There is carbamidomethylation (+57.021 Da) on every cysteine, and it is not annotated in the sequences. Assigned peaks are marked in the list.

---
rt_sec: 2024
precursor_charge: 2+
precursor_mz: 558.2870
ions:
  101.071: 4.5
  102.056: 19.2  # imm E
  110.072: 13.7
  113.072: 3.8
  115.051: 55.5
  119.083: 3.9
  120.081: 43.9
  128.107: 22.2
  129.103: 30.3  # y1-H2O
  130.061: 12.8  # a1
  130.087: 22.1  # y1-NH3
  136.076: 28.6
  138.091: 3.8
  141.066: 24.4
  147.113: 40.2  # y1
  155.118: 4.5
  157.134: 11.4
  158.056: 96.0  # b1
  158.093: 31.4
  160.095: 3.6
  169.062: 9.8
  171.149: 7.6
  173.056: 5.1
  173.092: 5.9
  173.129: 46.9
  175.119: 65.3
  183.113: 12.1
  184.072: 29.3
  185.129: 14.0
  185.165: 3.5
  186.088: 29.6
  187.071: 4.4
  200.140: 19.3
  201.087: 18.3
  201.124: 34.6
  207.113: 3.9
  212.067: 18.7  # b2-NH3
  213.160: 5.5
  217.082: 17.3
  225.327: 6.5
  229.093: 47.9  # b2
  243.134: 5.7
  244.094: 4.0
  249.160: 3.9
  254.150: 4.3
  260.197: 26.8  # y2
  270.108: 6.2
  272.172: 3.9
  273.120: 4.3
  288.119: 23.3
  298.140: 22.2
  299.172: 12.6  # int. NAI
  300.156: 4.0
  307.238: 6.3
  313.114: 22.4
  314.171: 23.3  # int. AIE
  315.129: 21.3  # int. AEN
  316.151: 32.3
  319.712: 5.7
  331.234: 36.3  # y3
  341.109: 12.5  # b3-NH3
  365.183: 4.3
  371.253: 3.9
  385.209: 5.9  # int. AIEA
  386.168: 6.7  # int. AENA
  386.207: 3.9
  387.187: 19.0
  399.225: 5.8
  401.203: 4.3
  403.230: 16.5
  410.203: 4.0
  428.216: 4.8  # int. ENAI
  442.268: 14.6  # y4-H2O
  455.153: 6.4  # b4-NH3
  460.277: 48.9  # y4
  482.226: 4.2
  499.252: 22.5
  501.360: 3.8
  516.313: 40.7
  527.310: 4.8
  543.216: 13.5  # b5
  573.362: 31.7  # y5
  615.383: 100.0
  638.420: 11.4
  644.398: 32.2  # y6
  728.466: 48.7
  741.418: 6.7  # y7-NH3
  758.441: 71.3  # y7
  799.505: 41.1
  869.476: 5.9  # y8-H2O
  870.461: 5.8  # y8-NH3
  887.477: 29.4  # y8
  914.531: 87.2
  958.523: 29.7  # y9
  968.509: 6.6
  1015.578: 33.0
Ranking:
  [+43.0058]-NAENAIEALK (0.80)
  other (0.20)

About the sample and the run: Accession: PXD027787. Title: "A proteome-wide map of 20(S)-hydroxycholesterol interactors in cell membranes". organism=Mus musculus. Proteins were cut into peptides with trypsin. Fragmentation method: HCD.